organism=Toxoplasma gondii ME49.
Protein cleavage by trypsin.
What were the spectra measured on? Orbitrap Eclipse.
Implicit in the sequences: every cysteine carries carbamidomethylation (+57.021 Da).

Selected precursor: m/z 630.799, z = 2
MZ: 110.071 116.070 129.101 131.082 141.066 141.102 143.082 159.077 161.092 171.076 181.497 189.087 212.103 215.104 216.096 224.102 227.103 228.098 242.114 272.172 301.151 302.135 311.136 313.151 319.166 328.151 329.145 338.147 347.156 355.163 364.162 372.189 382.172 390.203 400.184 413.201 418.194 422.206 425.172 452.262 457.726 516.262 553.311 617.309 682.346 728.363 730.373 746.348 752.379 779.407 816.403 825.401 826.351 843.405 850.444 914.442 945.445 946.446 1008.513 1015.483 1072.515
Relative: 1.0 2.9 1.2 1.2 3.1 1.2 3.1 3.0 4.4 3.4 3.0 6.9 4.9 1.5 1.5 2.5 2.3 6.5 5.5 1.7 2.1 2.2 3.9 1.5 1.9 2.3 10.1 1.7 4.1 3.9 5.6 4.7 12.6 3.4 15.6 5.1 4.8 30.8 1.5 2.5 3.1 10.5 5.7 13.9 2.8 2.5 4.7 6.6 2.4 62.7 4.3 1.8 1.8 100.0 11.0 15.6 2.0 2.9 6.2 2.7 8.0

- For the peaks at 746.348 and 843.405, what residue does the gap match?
  The residue mass of proline (P) is 97.053, which matches the gap of 97.057.

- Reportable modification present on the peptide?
  Yes. Reportable: oxidation on M10.

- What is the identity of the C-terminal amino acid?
  Residue: arginine (R).

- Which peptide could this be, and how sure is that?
  1. STGTAPETPM[Oxidation]PR (near certain, 99%)

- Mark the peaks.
  y2 (272.172) | y4 (516.262) | y5 (617.309) | y6 (746.348) | y7 (843.405) | y7++ (422.206) | y8 (914.442) | y8++ (457.726) | y9 (1015.483) | y10 (1072.515) | b2 (189.087) | b4 (347.156) | b5 (418.194) | y4-CH4SO (452.262) | y5-CH4SO (553.311) | y7-CH4SO (779.407) | y7-H2O (825.401) | y7-H2O++ (413.201) | y8-CH4SO (850.444) | y10-CH4SO (1008.513) | b2-H2O (171.076) | b3-H2O (228.098) | b4-H2O (329.145) | b5-H2O (400.184) | a2 (161.092) | int(TG-CO) (131.082) | int(TG-H2O) (141.066) | int(TG) (159.077) | int(PE) (227.103) | int(PET) (328.151)

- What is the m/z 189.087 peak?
  The signal at m/z 189.087 corresponds to b2, namely the first 2 residues (ST), charge 1+.